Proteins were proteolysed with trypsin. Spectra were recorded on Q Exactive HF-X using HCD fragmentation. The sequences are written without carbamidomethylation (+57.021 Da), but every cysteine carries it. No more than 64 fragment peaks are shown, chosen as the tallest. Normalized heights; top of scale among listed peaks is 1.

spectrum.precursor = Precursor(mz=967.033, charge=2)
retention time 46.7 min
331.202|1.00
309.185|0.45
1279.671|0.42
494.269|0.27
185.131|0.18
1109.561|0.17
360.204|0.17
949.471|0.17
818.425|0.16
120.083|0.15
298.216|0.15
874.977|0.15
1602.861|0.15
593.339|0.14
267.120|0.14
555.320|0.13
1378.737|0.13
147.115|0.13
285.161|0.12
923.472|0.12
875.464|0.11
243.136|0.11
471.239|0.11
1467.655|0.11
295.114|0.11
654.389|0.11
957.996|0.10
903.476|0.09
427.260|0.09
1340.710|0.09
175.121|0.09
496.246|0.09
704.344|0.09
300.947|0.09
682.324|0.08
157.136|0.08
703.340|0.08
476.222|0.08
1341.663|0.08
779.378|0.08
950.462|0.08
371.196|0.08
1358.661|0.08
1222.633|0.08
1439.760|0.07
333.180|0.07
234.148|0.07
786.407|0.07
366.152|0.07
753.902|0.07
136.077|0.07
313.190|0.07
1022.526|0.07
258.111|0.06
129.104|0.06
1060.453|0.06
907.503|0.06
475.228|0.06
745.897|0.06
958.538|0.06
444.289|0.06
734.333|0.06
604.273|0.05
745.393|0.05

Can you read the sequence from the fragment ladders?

The neutral mass is 1932.051 Da for the 2+ precursor at m/z 967.033.

y ladder, starting at 19.018 for water plus a proton, read from the C-terminus:
y1 147.115: +128.097 = K
y2 234.148: +87.033 = S
y3 331.202: +97.054 = P
y4 494.269: +163.067 = Y
y5 593.339: +99.070 = V
y ion 907.503: +314.164 = possibly K + W (order not shown)
y ion 1022.526: +115.023 = D
y ion 1109.561: +87.035 = S
y ion 1222.633: +113.072 = L/I
y ion 1279.671: +57.038 = G
y ion 1378.737: +99.066 = V
Last y -> MH+ (whole peptide): 554.32 = a gap of unknown composition

Starting from a proton (1.007), the b series reads from the N-terminus:
b2 185.131: +184.124 = possibly A + L/I (order not shown)
b3 298.216: +113.085 = L/I
b4 427.260: +129.044 = E
b5 555.320: +128.060 = Q
b6 654.389: +99.069 = V
b ion 1340.710: +686.321 = a gap of unknown composition
b ion 1602.861: +262.151 = possibly V + Y (order not shown)
Gap from the last b ion to MH+ - H2O: 312.19 = perhaps R + R

These steps get as far as <184.124>LEQVGLSD<314.164>VYPSK, leaving the gaps open. Read L as L or I.

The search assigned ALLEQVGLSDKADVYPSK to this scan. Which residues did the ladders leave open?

184.124 = AL (calculated 184.121)
314.164 = KAD (calculated 314.159)
Peptide mass: 1932.020 Da (calculated).

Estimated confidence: near certain, 99%
Peaks accounted for: 331.202 y_3 | 1279.671 y_12 | 494.269 y_4 | 185.131 b_2 | 1109.561 y_10 | 818.425 y_15^2 | 298.216 b_3 | 874.977 y_16^2 | 1602.861 b_15 | 593.339 y_5 | 555.320 b_5 | 1378.737 y_13 | 147.115 y_1 | 285.161 int QVG | 243.136 int LE | 654.389 b_6 | 427.260 b_4 | 1340.710 b_13 | 157.136 a_2 | 371.196 int LEQ | 1222.633 y_11 | 234.148 y_2 | 753.902 y_14^2 | 136.077 immonium Y | 313.190 y_3-H2O | 1022.526 y_9 | 258.111 int EQ | 129.104 y_1-H2O | 907.503 y_8 | 475.228 int DVYP | 745.897 y_14-NH3^2+i | 745.393 y_14-NH3^2